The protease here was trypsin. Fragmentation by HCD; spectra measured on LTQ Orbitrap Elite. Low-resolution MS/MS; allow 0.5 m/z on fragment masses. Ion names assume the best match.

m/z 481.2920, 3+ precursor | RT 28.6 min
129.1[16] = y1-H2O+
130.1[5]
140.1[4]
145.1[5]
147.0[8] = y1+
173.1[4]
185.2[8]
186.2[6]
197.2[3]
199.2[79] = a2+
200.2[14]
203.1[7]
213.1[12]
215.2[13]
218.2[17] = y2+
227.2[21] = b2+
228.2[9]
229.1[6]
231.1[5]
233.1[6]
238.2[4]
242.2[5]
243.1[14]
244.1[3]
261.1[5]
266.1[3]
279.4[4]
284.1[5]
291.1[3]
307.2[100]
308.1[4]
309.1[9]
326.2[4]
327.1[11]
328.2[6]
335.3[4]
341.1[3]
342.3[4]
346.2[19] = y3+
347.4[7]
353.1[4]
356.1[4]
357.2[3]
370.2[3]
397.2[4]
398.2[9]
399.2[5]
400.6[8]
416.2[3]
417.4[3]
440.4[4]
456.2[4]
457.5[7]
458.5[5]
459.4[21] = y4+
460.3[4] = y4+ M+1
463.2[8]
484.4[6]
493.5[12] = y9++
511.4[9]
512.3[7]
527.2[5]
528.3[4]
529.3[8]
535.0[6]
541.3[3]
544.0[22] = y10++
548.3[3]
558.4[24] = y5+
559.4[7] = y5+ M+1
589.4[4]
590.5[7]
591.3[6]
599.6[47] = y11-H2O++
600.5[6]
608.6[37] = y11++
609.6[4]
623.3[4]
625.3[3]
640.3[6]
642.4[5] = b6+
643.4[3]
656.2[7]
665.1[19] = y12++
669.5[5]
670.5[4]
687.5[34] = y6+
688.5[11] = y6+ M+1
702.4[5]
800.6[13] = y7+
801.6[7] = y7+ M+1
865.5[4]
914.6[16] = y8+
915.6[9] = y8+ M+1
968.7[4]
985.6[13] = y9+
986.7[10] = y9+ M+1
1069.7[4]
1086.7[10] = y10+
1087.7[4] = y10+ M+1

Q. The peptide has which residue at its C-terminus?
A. K = lysine.

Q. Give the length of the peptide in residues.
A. It has 13 residues.

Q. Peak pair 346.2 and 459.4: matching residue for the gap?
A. The separation is 113.2, consistent with leucine or isoleucine (L/I) at residue mass 113.1.

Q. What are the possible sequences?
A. {"IIETANLEVIKAK": "99%"}

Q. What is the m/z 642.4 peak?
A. m/z 642.4 is identified as b6+, representing the first 6 residues (IIETAN), charge 1+.

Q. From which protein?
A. DivIVA family protein (Ccel_3443, B8I1U6, Ruminiclostridium cellulolyticum), residues 104 to 116.

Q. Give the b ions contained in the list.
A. b2 and b6.

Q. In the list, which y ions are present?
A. y1, y2, y3, y4, y5, y6, y7, y8, y9, y10, y11 and y12.